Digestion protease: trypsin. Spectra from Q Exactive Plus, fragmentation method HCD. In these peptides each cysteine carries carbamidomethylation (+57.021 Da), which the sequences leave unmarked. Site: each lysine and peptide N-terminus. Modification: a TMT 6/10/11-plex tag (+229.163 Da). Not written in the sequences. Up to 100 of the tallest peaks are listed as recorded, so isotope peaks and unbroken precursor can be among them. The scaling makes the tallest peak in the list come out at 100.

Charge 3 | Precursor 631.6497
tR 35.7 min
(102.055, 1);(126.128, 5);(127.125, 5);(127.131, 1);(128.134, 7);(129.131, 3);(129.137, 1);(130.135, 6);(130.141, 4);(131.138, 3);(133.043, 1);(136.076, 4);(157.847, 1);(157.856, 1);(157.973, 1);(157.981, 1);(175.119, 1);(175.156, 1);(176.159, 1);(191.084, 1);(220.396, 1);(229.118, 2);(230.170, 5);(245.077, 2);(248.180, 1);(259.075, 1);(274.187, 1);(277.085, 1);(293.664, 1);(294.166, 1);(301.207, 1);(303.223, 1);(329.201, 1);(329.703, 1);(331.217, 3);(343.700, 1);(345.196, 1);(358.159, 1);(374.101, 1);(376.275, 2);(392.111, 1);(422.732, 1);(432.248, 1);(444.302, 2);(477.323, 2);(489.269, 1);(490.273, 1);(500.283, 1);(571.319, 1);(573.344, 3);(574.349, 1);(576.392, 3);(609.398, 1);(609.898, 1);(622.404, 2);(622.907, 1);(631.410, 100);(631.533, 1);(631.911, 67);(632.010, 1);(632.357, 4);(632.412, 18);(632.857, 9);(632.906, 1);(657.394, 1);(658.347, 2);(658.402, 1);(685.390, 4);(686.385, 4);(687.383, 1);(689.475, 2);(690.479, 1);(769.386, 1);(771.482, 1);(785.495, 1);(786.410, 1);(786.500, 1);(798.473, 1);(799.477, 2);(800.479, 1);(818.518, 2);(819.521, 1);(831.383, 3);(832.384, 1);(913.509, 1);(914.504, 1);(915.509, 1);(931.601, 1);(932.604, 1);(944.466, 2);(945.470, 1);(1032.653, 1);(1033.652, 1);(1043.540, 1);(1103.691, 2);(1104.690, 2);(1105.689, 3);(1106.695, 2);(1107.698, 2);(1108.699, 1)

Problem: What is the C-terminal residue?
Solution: R, that is, arginine.

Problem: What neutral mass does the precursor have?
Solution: The calculation (m/z − 1.00728) × 3 returns 1891.927 Da.

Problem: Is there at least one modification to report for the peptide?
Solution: No, none to report.

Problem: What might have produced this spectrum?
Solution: GAWGDDLYQSAPEVR
ID confidence: almost certain, 99%

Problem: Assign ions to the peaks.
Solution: 102.055 Imm-E, 126.128 tag reporter, 127.125 tag reporter, 127.131 tag reporter, 128.134 tag reporter, 129.131 tag reporter, 129.137 tag reporter, 130.135 tag reporter, 130.141 tag reporter, 131.138 tag reporter, 136.076 Imm-Y, 175.119 y1, 230.170 whole tag, 274.187 y2, 500.283 y4, 571.319 y5, 658.347 y6, 769.386 y7-NH3, 786.410 y7, 831.383 b6, 832.384 b6 13C, 944.466 b7, 945.470 b7 13C

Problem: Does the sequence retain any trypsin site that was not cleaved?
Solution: No, none.

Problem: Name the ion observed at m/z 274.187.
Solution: You are looking at y2 at m/z 274.187, which corresponds to the last 2 residues (VR), charge 1+.

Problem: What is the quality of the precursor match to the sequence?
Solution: Error in ppm: +0.3 (calculated m/z 631.6495).

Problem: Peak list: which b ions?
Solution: b6 and b7.